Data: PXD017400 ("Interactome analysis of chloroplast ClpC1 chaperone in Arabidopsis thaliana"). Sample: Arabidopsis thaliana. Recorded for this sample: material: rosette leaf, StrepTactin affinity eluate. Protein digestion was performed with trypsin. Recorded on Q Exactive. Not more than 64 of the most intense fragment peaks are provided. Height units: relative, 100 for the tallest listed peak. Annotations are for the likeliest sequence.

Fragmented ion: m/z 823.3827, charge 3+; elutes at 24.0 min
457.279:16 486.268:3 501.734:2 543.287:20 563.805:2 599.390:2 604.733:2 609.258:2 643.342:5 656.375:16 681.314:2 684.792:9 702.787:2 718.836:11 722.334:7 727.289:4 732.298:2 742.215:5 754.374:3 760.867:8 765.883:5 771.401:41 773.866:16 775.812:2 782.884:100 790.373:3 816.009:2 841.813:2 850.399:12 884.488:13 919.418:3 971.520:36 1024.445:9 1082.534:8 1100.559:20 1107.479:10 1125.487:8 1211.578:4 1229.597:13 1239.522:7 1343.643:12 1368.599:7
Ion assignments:
m/z 486.268: y4
m/z 543.287: y5
m/z 656.375: y6
m/z 771.401: y7
m/z 884.488: y8
m/z 971.520: y9
m/z 1100.559: y10
m/z 1229.597: y11
m/z 1343.643: y12
m/z 722.334: b6
m/z 850.399: b7
m/z 1024.445: b8
m/z 1125.487: b9
m/z 1239.522: b10
m/z 1368.599: b11
m/z 684.792: b11²⁺
m/z 754.374: y7-NH3
m/z 1082.534: y10-H2O
m/z 1211.578: y11-H2O
m/z 1107.479: b9-H2O
Likeliest peptide: ISYKDDQC(pam)TNEESIDIGNQPK, 0.90
Stretches of unproven order: I1-D6, N18-K21